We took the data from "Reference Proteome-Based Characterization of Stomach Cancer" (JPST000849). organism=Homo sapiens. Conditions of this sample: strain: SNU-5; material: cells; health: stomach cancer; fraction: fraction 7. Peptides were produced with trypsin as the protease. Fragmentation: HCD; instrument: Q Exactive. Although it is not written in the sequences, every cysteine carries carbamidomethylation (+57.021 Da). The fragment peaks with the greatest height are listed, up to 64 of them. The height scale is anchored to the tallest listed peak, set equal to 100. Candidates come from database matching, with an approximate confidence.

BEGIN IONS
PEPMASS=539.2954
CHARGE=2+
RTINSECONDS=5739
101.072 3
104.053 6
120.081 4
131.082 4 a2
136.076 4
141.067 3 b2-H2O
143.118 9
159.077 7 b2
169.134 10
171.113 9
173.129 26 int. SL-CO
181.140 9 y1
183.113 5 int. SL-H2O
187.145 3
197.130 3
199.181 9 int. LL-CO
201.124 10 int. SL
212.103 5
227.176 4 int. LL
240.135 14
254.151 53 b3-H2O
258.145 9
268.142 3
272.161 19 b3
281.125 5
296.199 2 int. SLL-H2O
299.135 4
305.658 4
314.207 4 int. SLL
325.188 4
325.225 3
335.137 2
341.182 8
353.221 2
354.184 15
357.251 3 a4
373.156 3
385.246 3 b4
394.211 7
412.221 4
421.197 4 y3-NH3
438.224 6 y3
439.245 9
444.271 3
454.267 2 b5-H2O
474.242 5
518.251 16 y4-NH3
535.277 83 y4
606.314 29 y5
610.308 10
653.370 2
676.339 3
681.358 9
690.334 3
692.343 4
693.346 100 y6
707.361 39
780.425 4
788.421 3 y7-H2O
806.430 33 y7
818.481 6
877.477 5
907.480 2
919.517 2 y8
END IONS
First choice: ASLLSAPPCR(+6)
Assignment confidence: 99%
Calculated mass: 1076.5744 Da
Mass error: +1.7 ppm
Organism: Homo sapiens